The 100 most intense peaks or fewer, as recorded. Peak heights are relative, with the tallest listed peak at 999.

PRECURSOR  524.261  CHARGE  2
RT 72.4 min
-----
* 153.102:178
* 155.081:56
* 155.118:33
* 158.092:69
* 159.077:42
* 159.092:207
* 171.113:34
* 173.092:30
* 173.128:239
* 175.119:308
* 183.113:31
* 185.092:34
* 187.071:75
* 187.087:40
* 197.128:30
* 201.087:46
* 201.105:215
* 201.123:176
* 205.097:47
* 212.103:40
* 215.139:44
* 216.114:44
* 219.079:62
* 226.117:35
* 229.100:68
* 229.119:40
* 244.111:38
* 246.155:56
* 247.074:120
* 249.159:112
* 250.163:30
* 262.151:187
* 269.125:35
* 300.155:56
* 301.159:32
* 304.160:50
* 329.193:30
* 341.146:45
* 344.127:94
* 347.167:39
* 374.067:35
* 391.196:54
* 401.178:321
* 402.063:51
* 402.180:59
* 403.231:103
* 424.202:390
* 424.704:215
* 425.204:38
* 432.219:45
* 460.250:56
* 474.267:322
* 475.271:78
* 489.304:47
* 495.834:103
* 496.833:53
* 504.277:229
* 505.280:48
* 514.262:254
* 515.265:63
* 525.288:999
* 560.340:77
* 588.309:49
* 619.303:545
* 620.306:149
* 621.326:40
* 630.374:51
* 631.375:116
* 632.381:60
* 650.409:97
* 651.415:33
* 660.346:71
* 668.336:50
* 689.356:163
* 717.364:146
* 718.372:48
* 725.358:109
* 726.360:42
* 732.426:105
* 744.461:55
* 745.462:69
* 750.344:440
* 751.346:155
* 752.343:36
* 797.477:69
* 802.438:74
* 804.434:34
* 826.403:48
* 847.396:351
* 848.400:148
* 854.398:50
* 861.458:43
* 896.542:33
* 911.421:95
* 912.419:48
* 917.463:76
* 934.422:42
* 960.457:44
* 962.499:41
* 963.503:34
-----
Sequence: LSPMDLESR
Reliability: 99%
Modifications: none
Monoisotopic mass: 1046.5066 Da
Share of listed intensity explained: 37%
Protein match: NDP-polyphosphate phosphotransferase 1 (SPO0224, Q5LX16)
Taxon: Ruegeria pomeroyi
Observed mass: 1046.507 Da
Residues whose order the peaks leave open: none
Peak labels:
* 619.303 = y(5)
* 750.344 = y(6)
* 424.202 = y(7)^2
* 847.396 = y(7)
* 175.119 = y(1)
* 173.128 = a(2)
* 504.277 = y(4)
* 424.704 = y(7)^2+i
* 262.151 = y(2)
* 201.123 = b(2)
* 751.346 = y(6)+i
* 620.306 = y(5)+i
* 848.400 = y(7)+i
* 344.127 = PMD internal
* 158.092 = y(1)-NH3
* 391.196 = y(3)
* 505.280 = y(4)+i
* 934.422 = y(8)
* 425.204 = y(7)^2+2i
* 752.343 = y(6)+2i
* 183.113 = b(2)-H2O

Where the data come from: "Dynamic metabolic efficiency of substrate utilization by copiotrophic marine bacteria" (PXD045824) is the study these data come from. Species listed for the study: Alteromonas macleodii and Ruegeria pomeroyi DSS-3. enzyme=trypsin. The experiment used Orbitrap Fusion as its mass spectrometer.